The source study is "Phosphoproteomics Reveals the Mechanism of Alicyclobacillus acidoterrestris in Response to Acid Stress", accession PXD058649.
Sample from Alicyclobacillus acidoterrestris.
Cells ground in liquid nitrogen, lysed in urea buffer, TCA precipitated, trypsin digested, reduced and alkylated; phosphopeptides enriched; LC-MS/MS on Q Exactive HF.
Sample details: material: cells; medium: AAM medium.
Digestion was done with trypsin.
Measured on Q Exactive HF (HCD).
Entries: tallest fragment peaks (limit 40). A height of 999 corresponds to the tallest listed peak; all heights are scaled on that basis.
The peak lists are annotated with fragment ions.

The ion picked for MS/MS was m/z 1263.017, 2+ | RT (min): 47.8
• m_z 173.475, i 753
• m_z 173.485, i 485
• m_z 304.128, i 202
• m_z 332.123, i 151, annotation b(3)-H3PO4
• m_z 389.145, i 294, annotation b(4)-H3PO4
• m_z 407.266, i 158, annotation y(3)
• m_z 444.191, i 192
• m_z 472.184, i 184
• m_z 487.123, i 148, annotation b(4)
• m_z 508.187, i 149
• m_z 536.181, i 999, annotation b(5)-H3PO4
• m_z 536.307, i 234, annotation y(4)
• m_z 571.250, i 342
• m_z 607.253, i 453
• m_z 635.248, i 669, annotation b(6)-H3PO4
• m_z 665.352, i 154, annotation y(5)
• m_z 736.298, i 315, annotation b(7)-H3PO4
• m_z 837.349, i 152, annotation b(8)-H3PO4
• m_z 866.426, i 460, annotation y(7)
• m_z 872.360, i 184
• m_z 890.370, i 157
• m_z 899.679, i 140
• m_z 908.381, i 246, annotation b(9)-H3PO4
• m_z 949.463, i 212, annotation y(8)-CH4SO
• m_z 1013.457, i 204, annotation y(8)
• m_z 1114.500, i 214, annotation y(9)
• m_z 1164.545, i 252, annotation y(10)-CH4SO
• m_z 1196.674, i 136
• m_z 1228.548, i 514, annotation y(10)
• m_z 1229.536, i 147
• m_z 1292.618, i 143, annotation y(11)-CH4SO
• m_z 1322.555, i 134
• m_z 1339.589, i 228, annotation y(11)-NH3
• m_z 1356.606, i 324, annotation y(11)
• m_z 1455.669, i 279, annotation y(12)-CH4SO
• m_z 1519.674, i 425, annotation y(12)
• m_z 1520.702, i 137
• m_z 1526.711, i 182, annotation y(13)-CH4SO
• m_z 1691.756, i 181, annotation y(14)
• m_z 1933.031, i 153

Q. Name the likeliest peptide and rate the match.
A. DS(ph)FGM(ox)VTTAYQNTM(ox)SNEEFLK (prob. 0.98)

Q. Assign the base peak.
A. The ion at m/z 536.181 is b(5)-H3PO4, corresponding to the first 5 residues (DSFGM), charge 1+ after loss of phosphoric acid.

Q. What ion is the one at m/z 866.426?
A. What appears at m/z 866.426 is y(7), namely the last 7 residues (SNEEFLK), charge 1+.

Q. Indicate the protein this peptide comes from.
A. Glutamate dehydrogenase (K1I37_09295, A0A9E6ZUP3), residues 264 to 284.